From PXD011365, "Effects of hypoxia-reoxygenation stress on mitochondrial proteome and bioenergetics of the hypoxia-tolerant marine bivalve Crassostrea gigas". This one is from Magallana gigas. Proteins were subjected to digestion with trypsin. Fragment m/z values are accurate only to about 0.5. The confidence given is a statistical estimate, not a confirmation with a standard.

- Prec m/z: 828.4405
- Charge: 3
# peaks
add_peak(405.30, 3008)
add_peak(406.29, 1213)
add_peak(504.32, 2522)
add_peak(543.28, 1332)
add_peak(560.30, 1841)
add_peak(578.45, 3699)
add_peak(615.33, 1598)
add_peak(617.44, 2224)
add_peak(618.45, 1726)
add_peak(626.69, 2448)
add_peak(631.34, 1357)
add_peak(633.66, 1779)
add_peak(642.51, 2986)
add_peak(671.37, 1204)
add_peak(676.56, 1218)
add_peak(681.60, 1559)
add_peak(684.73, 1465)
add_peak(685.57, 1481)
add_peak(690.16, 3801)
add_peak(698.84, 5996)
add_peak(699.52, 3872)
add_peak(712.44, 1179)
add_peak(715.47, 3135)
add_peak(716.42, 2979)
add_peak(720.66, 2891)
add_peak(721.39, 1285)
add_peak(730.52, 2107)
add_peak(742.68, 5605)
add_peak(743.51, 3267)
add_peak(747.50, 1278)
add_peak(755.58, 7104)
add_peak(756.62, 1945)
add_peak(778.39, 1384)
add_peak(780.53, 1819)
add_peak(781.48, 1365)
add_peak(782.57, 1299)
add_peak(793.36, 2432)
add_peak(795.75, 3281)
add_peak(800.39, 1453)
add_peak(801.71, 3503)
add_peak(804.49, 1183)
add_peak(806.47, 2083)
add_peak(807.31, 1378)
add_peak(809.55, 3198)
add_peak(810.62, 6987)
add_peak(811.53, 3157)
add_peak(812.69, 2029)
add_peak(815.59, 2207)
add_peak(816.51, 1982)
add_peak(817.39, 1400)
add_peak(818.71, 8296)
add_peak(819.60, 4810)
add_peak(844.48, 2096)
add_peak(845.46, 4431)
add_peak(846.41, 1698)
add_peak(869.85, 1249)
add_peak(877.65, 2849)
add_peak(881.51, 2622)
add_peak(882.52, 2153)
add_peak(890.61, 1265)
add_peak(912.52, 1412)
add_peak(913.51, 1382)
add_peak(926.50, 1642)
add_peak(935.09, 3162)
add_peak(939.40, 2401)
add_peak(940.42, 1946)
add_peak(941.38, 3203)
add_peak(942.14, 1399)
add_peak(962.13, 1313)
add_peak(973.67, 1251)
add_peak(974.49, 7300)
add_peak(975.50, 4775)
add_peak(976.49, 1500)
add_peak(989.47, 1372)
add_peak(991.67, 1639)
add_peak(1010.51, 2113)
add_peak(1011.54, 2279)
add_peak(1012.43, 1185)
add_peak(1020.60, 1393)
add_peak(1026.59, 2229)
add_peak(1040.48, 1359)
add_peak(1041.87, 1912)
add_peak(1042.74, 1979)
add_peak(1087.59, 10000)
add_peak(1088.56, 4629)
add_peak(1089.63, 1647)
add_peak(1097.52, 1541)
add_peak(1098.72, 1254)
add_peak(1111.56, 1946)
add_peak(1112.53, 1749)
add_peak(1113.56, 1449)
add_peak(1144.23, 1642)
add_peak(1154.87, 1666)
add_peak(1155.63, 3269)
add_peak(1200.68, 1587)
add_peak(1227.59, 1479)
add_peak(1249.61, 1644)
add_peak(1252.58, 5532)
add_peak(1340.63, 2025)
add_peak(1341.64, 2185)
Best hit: KREEQQIQDQIIEDDLTLIR
Confidence: high
Mods: none; Elemental formula: C105H179N31O38; Cleavages seen: 12 of 19; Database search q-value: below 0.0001; Neutral mass: 2482.300 Da
Annotated peaks:
543.28  b4
578.45  b9++
615.33  y5
642.51  b10++
671.37  b5
698.84  b11++
712.44  y6-H2O
730.52  y6
755.58  b12++
845.46  y7
846.41  y7 M+1
877.65  b14++
912.52  b7
935.09  b15++
974.49  y8
975.50  y8 M+1
991.67  b16++
1040.48  b8
1087.59  y9
1088.56  y9 M+1
1200.68  y10